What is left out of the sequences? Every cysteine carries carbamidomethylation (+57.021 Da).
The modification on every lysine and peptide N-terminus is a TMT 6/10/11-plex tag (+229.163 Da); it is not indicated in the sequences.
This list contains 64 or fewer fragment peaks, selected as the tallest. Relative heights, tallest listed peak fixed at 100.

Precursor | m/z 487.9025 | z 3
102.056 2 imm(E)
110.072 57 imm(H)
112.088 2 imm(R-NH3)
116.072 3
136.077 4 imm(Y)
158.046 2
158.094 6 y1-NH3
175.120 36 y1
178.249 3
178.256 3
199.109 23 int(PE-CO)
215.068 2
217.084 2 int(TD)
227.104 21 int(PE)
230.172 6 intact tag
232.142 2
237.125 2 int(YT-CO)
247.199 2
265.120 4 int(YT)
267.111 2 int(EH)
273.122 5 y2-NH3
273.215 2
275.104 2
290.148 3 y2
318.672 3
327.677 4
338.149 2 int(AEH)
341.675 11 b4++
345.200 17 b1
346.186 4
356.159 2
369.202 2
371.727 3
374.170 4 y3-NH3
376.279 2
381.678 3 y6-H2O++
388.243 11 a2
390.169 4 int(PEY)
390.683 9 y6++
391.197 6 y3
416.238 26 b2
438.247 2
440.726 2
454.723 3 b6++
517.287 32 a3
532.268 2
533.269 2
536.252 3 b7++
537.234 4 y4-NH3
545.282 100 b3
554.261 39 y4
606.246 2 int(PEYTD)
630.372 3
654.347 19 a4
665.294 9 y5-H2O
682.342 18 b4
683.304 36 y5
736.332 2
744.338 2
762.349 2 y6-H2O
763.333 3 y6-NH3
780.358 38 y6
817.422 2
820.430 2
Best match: N[Deamidated]AEHPEYTDR
ID confidence: 0.99
Modifications: deamidation on N1
Chemical formula: C59[13C]4H93N16[15N]O23
Calculated mass: 1460.6735 Da
Explained intensity: 91%
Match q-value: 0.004
Precursor neutral mass: 1460.686 Da
Order taken from the database: none

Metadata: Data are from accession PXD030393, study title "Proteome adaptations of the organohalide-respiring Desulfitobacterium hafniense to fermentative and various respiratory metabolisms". The sample material stems from Desulfitobacterium hafniense DCB-2. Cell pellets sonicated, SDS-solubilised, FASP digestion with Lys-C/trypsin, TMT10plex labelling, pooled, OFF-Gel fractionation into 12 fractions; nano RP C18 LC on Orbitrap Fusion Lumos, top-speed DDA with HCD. Sample details: strain: DCB-2; material: cells; extract: OFF-Gel peptide fraction; fraction: 01. Proteolytic enzyme: trypsin. MS2 spectra: HCD, acquired on Orbitrap Fusion Lumos.